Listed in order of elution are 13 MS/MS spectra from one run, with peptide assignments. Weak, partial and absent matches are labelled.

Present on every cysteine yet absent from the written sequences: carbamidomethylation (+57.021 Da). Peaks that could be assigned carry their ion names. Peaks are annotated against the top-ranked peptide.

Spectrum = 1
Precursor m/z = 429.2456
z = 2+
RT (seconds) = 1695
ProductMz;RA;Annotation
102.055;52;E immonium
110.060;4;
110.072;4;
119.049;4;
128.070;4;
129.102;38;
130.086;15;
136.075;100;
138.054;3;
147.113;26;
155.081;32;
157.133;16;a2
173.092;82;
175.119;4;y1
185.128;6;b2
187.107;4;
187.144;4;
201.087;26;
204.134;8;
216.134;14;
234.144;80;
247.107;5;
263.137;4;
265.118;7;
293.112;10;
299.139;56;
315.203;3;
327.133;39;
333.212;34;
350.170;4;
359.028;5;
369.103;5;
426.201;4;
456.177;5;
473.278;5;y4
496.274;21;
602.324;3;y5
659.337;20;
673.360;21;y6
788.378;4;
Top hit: ALAEQGIR
Estimated confidence: possible, 55%
Next best: LAAADQLR [unlikely, 35%]
The fragments do not clearly separate these candidates.
Observed mass: 856.477 Da

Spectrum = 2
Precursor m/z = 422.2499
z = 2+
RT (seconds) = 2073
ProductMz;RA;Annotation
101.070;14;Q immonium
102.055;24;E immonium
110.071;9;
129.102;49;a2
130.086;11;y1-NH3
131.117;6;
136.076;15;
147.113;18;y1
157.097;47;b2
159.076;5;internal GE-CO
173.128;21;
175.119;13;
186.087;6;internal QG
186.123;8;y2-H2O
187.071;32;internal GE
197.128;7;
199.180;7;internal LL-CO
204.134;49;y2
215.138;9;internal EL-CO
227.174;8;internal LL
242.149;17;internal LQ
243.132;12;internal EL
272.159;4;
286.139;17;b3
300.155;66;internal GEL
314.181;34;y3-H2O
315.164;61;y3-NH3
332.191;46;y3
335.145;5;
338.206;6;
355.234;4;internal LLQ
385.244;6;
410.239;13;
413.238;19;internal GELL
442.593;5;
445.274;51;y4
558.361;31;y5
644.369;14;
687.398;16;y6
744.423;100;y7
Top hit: VGELLQGK
Estimated confidence: confident, 99%
Modified residues: none
From protein: Periplasmic binding protein domain-containing protein (HMPREF9195_00919, A0AA87NRE5)
Observed mass: 842.485 Da

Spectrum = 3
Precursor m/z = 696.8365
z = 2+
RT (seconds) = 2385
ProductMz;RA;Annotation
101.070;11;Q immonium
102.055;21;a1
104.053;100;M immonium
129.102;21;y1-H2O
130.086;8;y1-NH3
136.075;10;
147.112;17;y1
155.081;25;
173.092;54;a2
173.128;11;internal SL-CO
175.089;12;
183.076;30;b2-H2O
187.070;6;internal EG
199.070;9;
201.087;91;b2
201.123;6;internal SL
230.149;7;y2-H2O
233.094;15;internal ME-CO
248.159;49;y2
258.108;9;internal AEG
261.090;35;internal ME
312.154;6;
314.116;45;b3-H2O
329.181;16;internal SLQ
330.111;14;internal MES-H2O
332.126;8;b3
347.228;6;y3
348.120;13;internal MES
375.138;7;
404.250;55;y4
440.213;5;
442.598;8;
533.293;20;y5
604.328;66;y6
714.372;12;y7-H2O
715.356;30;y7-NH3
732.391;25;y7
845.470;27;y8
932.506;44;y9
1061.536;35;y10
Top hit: EAMESLQAEGVTK
Estimated confidence: confident, 99%
Modified residues: none
From protein: C-terminal processing peptidase (HMPREF9195_00595, A0AA87NSE1)
Observed mass: 1391.658 Da

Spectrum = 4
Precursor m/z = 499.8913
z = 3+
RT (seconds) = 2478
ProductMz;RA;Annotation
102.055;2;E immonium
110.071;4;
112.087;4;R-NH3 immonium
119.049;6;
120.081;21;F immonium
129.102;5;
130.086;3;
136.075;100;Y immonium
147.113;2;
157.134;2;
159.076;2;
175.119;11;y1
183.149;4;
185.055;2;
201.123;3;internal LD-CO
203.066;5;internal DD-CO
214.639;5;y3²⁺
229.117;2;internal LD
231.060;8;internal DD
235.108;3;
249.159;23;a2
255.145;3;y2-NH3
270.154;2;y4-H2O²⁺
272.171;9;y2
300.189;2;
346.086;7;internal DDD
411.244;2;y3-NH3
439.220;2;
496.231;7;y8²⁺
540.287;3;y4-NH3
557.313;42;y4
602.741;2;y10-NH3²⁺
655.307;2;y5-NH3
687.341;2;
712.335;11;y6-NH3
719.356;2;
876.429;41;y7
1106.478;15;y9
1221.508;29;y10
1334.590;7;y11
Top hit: YLDDDFGDERPR
Estimated confidence: confident, 99%
Modified residues: none
From protein: ornithine decarboxylase (HMPREF9195_01030, A0AA87NUY9)
Observed mass: 1496.652 Da

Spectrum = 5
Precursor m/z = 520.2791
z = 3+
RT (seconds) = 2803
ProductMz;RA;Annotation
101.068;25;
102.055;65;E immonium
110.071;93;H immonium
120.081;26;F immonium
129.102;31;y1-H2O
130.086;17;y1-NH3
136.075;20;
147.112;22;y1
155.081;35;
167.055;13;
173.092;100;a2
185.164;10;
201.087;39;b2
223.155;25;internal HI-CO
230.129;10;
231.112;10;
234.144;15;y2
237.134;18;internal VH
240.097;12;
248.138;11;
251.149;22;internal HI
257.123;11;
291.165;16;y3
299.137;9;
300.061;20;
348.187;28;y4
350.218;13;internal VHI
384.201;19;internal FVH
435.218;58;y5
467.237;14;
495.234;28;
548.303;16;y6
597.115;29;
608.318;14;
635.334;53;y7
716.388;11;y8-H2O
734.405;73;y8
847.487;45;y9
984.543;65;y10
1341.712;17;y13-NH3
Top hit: AEQFVHIVSISGGSK
Estimated confidence: confident, 99%
Modified residues: none
From protein: Cytosol non-specific dipeptidase (HMPREF9195_00954, A0AA87TF44)
Observed mass: 1557.815 Da

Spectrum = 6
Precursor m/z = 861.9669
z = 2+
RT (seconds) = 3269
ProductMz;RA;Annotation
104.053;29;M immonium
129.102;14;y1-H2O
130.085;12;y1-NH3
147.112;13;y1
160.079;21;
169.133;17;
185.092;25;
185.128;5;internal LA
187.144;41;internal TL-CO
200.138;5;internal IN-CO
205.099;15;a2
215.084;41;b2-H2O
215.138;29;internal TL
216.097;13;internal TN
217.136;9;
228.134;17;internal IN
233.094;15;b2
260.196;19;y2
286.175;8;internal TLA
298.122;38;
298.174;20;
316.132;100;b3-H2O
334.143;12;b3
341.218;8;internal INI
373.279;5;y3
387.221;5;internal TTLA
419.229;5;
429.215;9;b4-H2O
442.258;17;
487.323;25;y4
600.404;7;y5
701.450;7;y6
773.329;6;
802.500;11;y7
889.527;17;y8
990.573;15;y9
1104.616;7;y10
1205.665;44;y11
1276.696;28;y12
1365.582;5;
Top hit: MTTLATNTSTTINIIK
Estimated confidence: confident, 99%
Modified residues: none
From protein: Uncharacterized protein TP-0789 domain-containing protein (HMPREF9195_00402, A0AA87NRQ3)
Observed mass: 1721.919 Da

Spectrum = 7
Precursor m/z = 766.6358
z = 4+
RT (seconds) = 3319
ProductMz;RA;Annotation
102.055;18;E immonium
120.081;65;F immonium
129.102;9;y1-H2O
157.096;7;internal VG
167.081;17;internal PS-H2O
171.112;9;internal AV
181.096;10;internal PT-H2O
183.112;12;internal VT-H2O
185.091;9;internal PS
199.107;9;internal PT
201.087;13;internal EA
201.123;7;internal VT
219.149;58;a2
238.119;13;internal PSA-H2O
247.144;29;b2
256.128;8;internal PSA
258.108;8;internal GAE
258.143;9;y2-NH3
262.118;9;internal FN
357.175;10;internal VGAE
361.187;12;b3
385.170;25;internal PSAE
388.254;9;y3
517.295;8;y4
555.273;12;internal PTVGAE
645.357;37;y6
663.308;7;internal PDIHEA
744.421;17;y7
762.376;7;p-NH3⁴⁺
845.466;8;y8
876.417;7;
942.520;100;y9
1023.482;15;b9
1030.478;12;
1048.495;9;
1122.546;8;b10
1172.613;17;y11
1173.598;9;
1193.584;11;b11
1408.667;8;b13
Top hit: VFNPDIHEAVATNPSAEVTEPTVGAELQK
Estimated confidence: probable, 90%
Modified residues: none
From protein: Protein GrpE (grpE, A0AA87NVC7)
Observed mass: 3062.514 Da

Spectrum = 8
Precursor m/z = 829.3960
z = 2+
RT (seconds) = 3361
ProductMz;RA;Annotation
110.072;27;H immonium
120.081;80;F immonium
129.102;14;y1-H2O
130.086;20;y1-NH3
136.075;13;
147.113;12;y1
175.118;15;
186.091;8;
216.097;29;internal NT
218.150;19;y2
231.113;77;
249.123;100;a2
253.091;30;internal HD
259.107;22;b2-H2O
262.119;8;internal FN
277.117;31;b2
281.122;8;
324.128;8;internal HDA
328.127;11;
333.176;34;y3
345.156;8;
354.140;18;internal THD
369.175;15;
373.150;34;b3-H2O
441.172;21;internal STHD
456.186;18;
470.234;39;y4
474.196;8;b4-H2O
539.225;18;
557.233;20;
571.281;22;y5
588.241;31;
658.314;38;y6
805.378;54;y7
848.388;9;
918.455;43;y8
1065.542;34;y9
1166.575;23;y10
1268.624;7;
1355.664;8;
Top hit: EFNTTFIFSTHDAK
Estimated confidence: confident, 99%
Modified residues: none
From protein: ABC transporter domain-containing protein (HMPREF9195_02079, A0AA87NKK6)
Observed mass: 1656.777 Da

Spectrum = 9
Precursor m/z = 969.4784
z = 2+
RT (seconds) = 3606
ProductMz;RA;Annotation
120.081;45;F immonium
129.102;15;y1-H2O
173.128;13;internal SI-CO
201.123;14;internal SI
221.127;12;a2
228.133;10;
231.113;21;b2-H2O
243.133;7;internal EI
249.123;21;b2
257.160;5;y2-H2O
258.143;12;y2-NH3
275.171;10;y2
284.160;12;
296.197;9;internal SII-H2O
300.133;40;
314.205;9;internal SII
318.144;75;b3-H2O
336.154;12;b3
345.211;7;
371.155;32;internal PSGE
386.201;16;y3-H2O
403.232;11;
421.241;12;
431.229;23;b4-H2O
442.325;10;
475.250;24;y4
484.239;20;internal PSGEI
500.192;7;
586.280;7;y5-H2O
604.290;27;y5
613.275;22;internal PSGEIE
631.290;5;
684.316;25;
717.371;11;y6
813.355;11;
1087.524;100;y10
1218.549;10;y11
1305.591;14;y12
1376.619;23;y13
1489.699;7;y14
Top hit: FTSIIASMPSGEIEAEQK
Estimated confidence: confident, 99%
Modified residues: none
From protein: Beta sliding clamp (HMPREF9195_00790, A0AA87TFA2)
Observed mass: 1936.942 Da

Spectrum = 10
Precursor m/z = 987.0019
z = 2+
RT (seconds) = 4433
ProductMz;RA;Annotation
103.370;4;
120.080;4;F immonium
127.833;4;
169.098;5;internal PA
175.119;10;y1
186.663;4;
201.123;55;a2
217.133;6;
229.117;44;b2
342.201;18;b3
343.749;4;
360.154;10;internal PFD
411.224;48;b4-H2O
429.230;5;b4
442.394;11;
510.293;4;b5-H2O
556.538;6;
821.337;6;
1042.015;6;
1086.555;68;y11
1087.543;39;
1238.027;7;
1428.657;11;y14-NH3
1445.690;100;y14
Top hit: DILSVPFDPASANAALTDR
Estimated confidence: probable, 90%
Modified residues: none
From protein: UPF0597 protein HMPREF9195_02031 (HMPREF9195_02031, A0AA87TFR5)
Observed mass: 1971.989 Da

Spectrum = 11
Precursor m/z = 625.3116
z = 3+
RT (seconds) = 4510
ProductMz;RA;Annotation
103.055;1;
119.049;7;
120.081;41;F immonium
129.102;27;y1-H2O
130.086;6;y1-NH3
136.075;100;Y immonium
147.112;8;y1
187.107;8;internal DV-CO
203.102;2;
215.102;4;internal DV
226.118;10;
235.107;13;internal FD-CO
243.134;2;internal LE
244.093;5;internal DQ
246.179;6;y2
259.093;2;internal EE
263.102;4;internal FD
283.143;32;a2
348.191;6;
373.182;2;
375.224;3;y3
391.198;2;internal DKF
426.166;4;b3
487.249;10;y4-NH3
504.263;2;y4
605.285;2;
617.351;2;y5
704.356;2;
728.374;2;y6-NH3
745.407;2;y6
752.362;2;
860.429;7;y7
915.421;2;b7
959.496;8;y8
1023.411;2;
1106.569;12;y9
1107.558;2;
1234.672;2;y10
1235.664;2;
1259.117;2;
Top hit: YFDVDKFVDQLEEVK
Estimated confidence: confident, 99%
Modified residues: none
From protein: Protein translocase subunit SecA (secA, A0AA87NRB2)
Observed mass: 1872.913 Da

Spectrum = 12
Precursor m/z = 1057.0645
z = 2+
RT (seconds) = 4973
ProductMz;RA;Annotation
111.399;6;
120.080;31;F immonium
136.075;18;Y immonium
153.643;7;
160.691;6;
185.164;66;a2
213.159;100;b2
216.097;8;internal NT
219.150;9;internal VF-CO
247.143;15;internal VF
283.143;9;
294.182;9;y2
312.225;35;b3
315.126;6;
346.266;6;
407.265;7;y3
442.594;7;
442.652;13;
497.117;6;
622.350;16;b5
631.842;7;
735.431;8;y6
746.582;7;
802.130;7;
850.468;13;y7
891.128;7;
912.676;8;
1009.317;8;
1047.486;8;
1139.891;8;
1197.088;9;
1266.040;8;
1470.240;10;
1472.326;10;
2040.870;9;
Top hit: VIVFYDGEQIVDINTLFK
Estimated confidence: probable, 90%
Modified residues: none
From protein: Uncharacterized protein (HMPREF9195_01617, A0AA87NTY4)
Observed mass: 2112.114 Da

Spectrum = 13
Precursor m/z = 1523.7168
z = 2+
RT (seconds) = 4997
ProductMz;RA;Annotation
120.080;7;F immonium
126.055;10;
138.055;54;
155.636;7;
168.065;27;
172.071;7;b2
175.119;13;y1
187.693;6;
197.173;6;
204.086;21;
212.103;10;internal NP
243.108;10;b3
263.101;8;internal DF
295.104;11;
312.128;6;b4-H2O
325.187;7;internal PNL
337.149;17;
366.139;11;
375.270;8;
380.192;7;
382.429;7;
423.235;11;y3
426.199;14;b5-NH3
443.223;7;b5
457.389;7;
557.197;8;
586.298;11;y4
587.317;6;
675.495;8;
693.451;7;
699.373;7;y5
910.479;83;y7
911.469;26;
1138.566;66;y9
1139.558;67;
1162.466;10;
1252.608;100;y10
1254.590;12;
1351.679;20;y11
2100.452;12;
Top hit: GNASLVDFVADSDSSMVVNPMPNLYFTR
Estimated confidence: probable, 90%
Modified residues: none
From protein: Arginine deiminase (arcA, A0AA87TEY8)
Observed mass: 3045.419 Da

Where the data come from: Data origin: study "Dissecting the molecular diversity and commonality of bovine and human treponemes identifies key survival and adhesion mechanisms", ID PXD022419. Sample details: material: cell pellet. Digested with trypsin. Which instrument? Q Exactive.